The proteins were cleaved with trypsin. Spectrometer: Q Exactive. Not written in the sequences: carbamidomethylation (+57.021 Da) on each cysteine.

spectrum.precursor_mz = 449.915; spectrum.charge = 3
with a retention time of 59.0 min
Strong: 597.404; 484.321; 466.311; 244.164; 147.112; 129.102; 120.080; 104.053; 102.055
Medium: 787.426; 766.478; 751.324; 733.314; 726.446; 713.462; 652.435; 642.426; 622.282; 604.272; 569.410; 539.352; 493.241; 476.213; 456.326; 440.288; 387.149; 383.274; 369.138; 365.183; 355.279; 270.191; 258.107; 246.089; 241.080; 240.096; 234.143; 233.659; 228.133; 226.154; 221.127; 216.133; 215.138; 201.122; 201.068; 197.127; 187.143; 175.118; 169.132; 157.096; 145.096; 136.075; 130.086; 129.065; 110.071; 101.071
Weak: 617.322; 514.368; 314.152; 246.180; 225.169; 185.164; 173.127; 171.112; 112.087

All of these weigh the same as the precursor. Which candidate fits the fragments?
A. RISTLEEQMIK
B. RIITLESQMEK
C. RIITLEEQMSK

Option: C; peptide: RIITLEEQMSK.

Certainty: 99%
Interpreted peaks:
147.112: y1
234.143: y2
365.183: y3
493.241: y4
622.282: y5
751.324: y6
270.191: b2
383.274: b3
484.321: b4
597.404: b5
726.446: b6
129.102: y1-18
130.086: y1-17
216.133: y2-18
476.213: y4-17
604.272: y5-18
733.314: y6-18
466.311: b4-18
233.659: b4-18^2
355.279: a3
456.326: a4
569.410: a5
187.143: internal-IT-28
197.127: internal-IT-18
215.138: internal-IT
240.096: internal-EQ-18
258.107: internal-EQ
369.138: internal-EEQ-18
387.149: internal-EEQ
101.071: Q immonium
102.055: E immonium
104.053: M immonium
112.087: R-17 immonium